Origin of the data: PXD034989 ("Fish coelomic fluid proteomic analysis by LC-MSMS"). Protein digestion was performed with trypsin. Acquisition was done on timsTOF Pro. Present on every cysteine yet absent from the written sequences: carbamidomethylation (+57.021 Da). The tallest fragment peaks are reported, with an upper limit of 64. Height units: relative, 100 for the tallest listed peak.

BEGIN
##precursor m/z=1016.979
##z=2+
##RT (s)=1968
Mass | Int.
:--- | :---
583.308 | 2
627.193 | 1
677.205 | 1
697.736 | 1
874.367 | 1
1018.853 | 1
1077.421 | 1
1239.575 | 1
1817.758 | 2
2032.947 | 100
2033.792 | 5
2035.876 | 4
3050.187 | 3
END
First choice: KDEPLPQTSENPETEYR
Match probability: 0.60
Next best: -
Neutral mass: 2031.943 Da
Fragment assignments: [(583.308, "b5+"), (1239.575, "b11+"), (2032.947, "prec+")]